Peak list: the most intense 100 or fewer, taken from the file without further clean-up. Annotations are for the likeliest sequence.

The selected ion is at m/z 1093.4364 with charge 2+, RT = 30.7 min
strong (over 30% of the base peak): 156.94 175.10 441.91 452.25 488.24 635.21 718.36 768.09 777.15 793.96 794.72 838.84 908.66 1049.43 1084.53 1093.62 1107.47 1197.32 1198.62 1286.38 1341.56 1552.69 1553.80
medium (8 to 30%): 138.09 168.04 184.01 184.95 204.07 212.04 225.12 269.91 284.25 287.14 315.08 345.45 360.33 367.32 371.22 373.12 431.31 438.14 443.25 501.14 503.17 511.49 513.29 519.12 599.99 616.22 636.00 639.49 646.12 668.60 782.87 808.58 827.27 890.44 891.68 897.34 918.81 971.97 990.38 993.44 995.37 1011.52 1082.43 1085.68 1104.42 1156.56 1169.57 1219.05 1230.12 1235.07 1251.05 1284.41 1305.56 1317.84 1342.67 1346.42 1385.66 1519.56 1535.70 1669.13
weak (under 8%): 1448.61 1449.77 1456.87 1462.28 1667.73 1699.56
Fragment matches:
ion	m/z
y3	360.33
y4	488.24
y5	635.21
y8	908.66
y9	995.37
y10	1082.43
y11	1197.32
y12	1284.41
y13	1341.56
y15	1552.69
y15++	777.15
y16	1667.73
b6	519.12
b12	1104.42
y15-NH3	1535.70
b4-H2O	315.08
b6-H2O	501.14
b7-H2O	616.22
b9-H2O	827.27
b16-H2O	1462.28
b2-H2O or y1-H2O	156.94
y1 or b2	175.10
prec-H2O++	1084.53
y13 iso1	1342.67
y15 iso1	1553.80
Candidate sequences:
1) ACSAGEDPNGSDSSDSAFQNAR (99%)
PTMs: none; Formula: C84H128N28O39S; Precursor error: -1.4 ppm; Cleavages seen: 11 of 21; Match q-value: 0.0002; Protein: Prickle-like protein 2 (Prickle2, Q80Y24); Order not fixed by the main ion series: A1-E6, P8-N9, D15-A17, N20-R22

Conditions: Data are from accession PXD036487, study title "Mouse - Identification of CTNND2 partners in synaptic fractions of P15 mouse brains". Organism(s): Mus musculus. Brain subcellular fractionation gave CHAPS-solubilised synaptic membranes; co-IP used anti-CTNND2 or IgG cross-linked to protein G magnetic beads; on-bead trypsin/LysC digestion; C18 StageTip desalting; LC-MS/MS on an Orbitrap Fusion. Recorded for this sample: strain: Swiss; material: brain synaptic membrane fraction; time: postnatal day 15. Enzymatic digestion was performed using trypsin. MS instrument: Orbitrap Fusion | fragmentation: HCD. Fragment masses are of low resolution, good to about 0.5 m/z.